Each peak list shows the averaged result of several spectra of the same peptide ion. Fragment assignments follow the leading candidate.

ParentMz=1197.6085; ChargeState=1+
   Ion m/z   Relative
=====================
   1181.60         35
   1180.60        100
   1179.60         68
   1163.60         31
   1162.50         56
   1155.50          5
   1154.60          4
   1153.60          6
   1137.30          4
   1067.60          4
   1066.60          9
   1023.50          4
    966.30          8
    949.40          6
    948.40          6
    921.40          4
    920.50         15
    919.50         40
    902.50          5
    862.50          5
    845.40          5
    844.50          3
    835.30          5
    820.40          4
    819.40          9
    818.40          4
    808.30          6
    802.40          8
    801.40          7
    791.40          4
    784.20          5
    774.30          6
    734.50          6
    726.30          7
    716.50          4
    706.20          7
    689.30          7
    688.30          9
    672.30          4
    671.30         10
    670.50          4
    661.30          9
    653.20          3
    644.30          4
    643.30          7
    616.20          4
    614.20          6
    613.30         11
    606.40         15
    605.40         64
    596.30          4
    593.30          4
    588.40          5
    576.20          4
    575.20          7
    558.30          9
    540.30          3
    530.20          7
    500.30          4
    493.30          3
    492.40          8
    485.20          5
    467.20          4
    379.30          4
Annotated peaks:
605.40 y(5)
919.50 y(8)
1066.60 y(9)
819.40 b(7)
688.30 b(6)-18
801.40 b(7)-18
802.40 b(7)-17
1179.60 precursor-18
1180.60 precursor-17
606.40 y(5) isotope
820.40 b(7) isotope
920.50 y(8) isotope
1067.60 y(9) isotope
Peptide call: MFGQELLFGR - very strong, 99%
Mods: none
Formula: C55H84N14O14S
Share of listed intensity explained: 48%
Cleavages seen: 4 of 9
Protein: Vitellogenin-1 (VTG1, P87498)
Location: 733-742
Organism: Gallus gallus
Residues the ladder does not order: G3-E5, F8-R10

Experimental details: Organism: Gallus gallus. The method of fragmentation was CID. Fragment m/z values are accurate only to about 0.5.